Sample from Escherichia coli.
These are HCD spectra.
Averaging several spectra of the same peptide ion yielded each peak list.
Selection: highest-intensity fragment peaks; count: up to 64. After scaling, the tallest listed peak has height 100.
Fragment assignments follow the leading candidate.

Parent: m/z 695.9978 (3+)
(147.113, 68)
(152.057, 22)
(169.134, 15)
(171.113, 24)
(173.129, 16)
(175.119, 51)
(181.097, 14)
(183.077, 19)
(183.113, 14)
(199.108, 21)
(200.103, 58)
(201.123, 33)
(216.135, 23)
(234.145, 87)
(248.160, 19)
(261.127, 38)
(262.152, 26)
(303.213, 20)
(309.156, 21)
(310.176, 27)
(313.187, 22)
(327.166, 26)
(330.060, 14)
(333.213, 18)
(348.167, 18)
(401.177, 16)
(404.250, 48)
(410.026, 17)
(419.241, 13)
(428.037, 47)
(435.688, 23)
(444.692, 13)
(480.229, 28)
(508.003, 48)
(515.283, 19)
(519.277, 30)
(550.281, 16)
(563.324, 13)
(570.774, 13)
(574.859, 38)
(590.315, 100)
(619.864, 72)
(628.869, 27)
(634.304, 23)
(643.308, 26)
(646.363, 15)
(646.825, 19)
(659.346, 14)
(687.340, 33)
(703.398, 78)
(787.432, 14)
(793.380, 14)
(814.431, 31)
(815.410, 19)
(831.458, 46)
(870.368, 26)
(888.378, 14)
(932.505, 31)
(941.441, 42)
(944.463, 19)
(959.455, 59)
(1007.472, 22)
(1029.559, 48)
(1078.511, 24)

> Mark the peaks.
147.113: y1 +K, 234.145: y2 +S, 333.213: y3 +V, 404.250: y4 +A, 519.277: y5 +D, 590.315: y6 +A, 703.398: y7 +I, 831.458: y8 +Q, 932.505: y9 +T, 1029.559: y10 +P, 515.283: y10++, 216.135: y2-H2O, 814.431: y8-NH3, 550.281: y11-NH3++, 941.441: y17-H2O++, 309.156: int. PTQ-H2O, 313.187: int. QIA, 327.166: int. PTQ

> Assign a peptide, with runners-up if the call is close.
{"VSLH[+79.9663]MHQGSPTQIADAVSK": "99%"}

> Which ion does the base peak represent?
The identity of the m/z 590.315 peak is y6: the last 6 residues (ADAVSK), charge 1+.

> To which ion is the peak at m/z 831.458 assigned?
It is y8 at m/z 831.458: the last 8 residues (QIADAVSK), charge 1+.

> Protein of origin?
HTH-type transcriptional regulator CysB (cysB, P0A9F3), residues 122 to 140.

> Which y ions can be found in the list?
y1, y2, y3, y4, y5, y6, y7, y8, y9 and y10.